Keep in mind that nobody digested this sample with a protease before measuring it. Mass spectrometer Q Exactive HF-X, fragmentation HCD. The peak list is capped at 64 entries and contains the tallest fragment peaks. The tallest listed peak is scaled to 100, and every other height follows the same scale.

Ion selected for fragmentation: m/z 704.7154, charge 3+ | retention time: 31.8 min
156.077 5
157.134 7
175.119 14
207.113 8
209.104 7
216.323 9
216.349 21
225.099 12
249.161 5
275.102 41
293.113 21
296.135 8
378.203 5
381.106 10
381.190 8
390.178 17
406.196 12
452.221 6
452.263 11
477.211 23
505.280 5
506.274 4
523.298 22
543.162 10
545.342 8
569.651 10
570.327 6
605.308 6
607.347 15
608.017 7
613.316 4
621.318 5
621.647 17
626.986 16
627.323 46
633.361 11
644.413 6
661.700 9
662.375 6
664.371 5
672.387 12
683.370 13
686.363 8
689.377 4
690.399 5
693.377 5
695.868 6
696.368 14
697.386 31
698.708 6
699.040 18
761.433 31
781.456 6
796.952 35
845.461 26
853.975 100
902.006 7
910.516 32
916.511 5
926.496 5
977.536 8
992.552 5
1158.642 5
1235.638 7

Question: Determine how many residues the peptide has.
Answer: Peptide length = 18 residues.

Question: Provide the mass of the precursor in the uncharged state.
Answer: In daltons, 2111.124, from (m/z − 1.00728) × 3.

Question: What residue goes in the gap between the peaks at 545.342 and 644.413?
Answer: The residue mass of valine (V) is 99.068, which matches the gap of 99.071.

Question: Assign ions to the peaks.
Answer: y1 175.119, y5 545.342, y6 644.413, y8 910.516, y11++ 633.361, y12++ 697.386, y13++ 761.433, y14++ 796.952, y15++ 853.975, y15+++ 569.651, y16+++ 607.347, y17+++ 661.700, b2 293.113, b3 406.196, y15-NH3++ 845.461, y16-NH3++ 902.006, b2-H2O 275.102, a3 378.203, parent-H2O+++ 698.708, parent-NH3+++ 699.040

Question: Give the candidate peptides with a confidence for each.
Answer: (ac)-SYINAKQAQREHVLAVSR
Est. probability: 99%